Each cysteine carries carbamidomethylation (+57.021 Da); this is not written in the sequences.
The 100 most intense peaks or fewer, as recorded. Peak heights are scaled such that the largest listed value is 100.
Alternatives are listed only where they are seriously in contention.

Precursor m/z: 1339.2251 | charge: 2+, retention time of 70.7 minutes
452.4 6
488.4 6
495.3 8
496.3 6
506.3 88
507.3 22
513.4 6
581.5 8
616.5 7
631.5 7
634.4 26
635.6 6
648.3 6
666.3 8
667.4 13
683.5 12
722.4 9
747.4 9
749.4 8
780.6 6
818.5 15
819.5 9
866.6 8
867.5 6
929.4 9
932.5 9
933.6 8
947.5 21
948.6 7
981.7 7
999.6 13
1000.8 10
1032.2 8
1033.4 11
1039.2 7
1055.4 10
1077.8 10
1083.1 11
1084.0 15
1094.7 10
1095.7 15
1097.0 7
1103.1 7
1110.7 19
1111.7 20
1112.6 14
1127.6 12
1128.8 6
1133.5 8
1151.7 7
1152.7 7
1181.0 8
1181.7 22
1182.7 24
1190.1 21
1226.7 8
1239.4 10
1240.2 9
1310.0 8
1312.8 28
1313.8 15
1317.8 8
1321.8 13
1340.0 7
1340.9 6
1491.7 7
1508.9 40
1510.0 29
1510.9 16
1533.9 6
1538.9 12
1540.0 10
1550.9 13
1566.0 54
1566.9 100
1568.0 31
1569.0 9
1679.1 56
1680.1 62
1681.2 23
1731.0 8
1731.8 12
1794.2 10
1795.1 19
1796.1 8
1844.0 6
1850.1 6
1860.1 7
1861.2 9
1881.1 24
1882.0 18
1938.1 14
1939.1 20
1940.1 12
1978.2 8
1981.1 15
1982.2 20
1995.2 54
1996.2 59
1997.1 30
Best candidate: TVVNVGIGGSDLGPVMAYEALKPYVK
P(correct): 0.99
Share of listed intensity explained: 56%
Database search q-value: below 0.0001
Source protein: Glucose-6-phosphate isomerase (pgi, A0A9X5R2Z1)
Organism: Cutibacterium granulosum
Order taken from the database: T1-V2, V3-V5, G6-I7, P14-V15, A20-L21, P23-K26
Assigned peaks: 488.4 y4-H2O, 495.3 b5-H2O, 506.3 y4, 507.3 y4 isotope, 513.4 b5, 616.5 y5-H2O, 634.4 y5, 635.6 y5 isotope, 683.5 b7, 722.4 b8-H2O, 780.6 b9-NH3, 818.5 y7, 819.5 y7 isotope, 866.6 b10-H2O, 947.5 y8, 948.6 y8 isotope, 981.7 b11-H2O, 999.6 b11, 1083.1 y21++, 1094.7 b12-H2O, 1095.7 b12-NH3, 1110.7 y9, 1151.7 b13-H2O, 1152.7 b13-NH3, 1181.7 y10, 1239.4 y24++, 1312.8 y11, 1313.8 y11 isotope, 1508.9 y13, 1510.0 y13 isotope, 1550.9 b17-NH3, 1566.0 y14, 1679.1 y15, 1680.1 y15 isotope, 1731.0 b18, 1794.2 y16, 1860.1 b19, 1861.2 b19 isotope, 1881.1 y17, 1882.0 y17 isotope, 1938.1 y18, 1939.1 y18 isotope, 1978.2 y19-NH3, 1995.2 y19, 1996.2 y19 isotope

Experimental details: Sample organism: Cutibacterium granulosum DSM 20700. Digestion of the proteins employed trypsin. The mass spectrometer used was Orbitrap Fusion Lumos, with CID as the fragmentation method. The fragment scans are low resolution (about ±0.5 m/z).